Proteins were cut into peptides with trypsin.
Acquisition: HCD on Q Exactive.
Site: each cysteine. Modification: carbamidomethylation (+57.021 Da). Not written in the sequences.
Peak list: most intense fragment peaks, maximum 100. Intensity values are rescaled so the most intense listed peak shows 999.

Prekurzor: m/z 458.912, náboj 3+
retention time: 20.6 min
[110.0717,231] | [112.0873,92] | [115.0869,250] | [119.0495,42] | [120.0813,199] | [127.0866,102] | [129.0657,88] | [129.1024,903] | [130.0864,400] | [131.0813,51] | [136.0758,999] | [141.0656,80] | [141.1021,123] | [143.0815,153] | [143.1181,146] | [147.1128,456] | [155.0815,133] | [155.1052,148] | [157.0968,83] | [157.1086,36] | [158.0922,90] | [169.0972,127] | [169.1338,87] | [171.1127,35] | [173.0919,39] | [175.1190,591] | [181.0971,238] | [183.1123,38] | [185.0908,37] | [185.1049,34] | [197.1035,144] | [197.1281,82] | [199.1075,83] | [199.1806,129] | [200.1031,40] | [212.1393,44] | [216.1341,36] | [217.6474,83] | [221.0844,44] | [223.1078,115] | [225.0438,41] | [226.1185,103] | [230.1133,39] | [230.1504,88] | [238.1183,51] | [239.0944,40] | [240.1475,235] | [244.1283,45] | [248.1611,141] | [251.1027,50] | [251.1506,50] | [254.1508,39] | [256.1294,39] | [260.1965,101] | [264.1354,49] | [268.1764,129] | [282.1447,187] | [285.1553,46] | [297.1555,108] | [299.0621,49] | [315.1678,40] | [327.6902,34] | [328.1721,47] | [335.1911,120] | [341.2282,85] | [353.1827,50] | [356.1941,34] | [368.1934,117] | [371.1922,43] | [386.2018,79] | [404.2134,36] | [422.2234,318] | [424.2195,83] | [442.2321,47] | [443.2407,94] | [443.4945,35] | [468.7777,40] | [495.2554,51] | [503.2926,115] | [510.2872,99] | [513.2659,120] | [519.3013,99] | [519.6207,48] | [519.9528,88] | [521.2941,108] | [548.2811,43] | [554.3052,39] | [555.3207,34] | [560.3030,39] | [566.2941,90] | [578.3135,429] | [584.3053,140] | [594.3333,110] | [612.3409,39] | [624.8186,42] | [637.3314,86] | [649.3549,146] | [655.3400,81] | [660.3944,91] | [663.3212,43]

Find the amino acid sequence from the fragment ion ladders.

The precursor ion at m/z 458.912 carries charge 3+, so its neutral mass is 1373.714 Da.

The y ladder begins at 19.018 (water plus a proton) and is read from the C-terminus:
y1 147.1128: +128.0950 = K
y2 248.1611: +101.0483 = T
y3 335.1911: +87.0300 = S
y4 422.2234: +87.0323 = S
y5 521.2941: +99.0707 = V
y6 578.3135: +57.0194 = G
y7 649.3549: +71.0414 = A
Spacing between the final y ion and MH+: 725.37 = residues left unassigned

In the b series, reading runs from the N-terminus and begins at a proton (1.007):
b2 169.0972: +168.0899 = tentatively A + P, order unknown
b4 371.1922: +202.0950 = tentatively A + M, or T + T, order unknown
b5 442.2321: +71.0399 = A
b6 513.2659: +71.0338 = A
b7 584.3053: +71.0394 = A
b8 655.3400: +71.0347 = A

Across the two ladders, b 655.3400 to the complement of y 649.3549: 71.03 = A

Partial sequence: (168.0899 Da)(202.0950 Da)AAAAAAGVSSTK.

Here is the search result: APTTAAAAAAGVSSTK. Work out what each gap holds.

Gap 168.0899 -> AP (168.090)
Gap 202.0950 -> TT (202.095)
The whole peptide comes to 1373.715 Da, against 1373.714 measured.

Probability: 99%
Peak annotations: y1 at 147.1128, y2 at 248.1611, y3 at 335.1911, y4 at 422.2234, y5 at 521.2941, y6 at 578.3135, y7 at 649.3549, b2 at 169.0972, b4 at 371.1922, b5 at 442.2321, b6 at 513.2659, b7 at 584.3053, b8 at 655.3400, y1-18 at 129.1024, y1-17 at 130.0864, y2-18 at 230.1504, y4-18 at 404.2134, y6-18 at 560.3030, b4-18 at 353.1827, b5-18 at 424.2195, b6-18 at 495.2554, b7-18 at 566.2941, b8-18 at 637.3314, a2 at 141.1021, internal-AAG at 200.1031, internal-TAA-18 at 226.1185, internal-TAA at 244.1283, internal-AAAA at 285.1553, internal-TAAA at 315.1678